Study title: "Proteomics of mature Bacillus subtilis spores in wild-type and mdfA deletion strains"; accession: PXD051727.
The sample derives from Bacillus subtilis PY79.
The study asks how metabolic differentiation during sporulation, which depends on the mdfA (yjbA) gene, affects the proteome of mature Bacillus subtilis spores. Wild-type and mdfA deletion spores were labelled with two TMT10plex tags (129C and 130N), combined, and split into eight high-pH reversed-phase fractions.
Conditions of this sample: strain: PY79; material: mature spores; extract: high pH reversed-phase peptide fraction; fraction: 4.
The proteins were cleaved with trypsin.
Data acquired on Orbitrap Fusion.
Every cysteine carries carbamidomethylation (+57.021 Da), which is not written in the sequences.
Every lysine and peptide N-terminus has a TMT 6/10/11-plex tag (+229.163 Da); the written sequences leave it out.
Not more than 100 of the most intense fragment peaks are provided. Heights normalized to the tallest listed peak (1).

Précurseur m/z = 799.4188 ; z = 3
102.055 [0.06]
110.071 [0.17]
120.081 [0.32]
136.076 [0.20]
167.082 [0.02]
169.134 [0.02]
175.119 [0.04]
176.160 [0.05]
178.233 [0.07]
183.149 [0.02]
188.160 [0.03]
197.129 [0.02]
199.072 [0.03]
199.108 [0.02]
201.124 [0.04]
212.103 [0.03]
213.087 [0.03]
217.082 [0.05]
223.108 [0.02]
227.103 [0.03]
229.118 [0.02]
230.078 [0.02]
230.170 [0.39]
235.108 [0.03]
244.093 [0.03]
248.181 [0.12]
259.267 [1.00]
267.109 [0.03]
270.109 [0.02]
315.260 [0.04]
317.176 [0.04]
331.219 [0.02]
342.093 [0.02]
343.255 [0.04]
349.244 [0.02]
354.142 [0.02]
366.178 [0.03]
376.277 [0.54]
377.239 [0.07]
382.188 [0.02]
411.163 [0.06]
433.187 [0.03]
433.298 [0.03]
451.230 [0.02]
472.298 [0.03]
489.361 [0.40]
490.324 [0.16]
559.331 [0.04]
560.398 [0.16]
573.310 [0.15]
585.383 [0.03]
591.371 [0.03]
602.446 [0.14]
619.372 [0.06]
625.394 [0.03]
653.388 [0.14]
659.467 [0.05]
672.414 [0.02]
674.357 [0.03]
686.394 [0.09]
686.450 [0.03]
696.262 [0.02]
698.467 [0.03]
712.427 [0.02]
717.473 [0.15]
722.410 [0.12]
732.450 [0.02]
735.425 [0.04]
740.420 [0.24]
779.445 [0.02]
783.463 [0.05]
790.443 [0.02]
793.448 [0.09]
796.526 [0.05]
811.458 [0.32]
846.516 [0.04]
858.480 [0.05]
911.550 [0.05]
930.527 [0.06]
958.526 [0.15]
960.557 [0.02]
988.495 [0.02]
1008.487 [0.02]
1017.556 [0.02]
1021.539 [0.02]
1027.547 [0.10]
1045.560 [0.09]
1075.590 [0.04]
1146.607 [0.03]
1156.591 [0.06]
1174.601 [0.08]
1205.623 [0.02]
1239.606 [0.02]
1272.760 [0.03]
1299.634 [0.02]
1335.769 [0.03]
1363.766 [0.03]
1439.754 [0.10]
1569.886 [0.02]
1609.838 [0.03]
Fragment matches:
* 376.277 = y1 +K
* 489.361 = y2 +I
* 602.446 = y3 +I
* 717.473 = y4 +D
* 846.516 = y5 +E
* 960.557 = y6 +N
* 1075.590 = y7 +N[Deamidated]
* 377.239 = b1 +F
* 490.324 = b2 +L
* 653.388 = b3 +Y
* 740.420 = b4 +S
* 811.458 = b5 +A
* 958.526 = b6 +F
* 1045.560 = b7 +S
* 1174.601 = b8 +E
* 1205.623 = y8-NH3
* 722.410 = b4-H2O
* 793.448 = b5-H2O
* 1027.547 = b7-H2O
* 1156.591 = b8-H2O
* 349.244 = a1
* 625.394 = a3
* 712.427 = a4
* 783.463 = a5
* 930.527 = a6
* 1017.556 = a7
* 1146.607 = a8
* 199.072 = int SE-H2O
* 201.124 = int DI-CO
* 217.082 = int SE
* 229.118 = int DI
* 230.078 = int N[Deamidated]N
* 235.108 = int FS
* 244.093 = int NE
* 102.055 = imm. E
* 120.081 = imm. F
* 136.076 = imm. Y
* 230.170 = whole tag
Potential peptides: {"FLYSAFSEFN[Deamidated]NEDIIK": "strong, 85%", "FLYSAFSEFNN[Deamidated]EDIIK": "very weak, 10%"}
Localization is not certain.
Molecular formula: C107[13C]8H168N20[15N]2O33 | Precursor error: -0.3 ppm | Intensity explained: 56% | Organism: Bacillus subtilis | Order taken from the database: none